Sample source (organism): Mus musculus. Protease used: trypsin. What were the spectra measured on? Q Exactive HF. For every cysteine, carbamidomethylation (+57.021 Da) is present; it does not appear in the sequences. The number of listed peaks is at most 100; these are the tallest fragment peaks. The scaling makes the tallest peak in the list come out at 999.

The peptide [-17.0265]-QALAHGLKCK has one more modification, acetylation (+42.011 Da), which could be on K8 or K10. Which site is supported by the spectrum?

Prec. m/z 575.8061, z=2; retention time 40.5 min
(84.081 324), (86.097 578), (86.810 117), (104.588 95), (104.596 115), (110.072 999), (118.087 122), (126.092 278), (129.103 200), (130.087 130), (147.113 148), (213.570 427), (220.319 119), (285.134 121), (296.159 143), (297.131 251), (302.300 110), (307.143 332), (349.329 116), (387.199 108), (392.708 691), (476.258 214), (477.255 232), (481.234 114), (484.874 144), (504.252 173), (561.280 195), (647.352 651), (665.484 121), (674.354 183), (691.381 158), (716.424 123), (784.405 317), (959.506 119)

The modification is located at K8, i.e. [-17.0265]-QALAHGLK[+42.0106]CK. Looking at y1 at 147.113 and y2 at 307.143, the match is with K8, not with K10.

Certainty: 0.99
Labelled peaks: K-NH3 immonium (84.08); L/I immonium (86.10); H immonium (110.07); K(ac)-NH3 immonium (126.09); y1-H2O (129.10); y1-NH3 (130.09); y1 (147.11); b3 (296.16); y2 (307.14); y6 2+ (392.71); y8-NH3 2+ (476.26); y3 (477.26); b5 (504.25); b6 (561.28); y5 (647.35); b7 (674.35); y6 (784.41)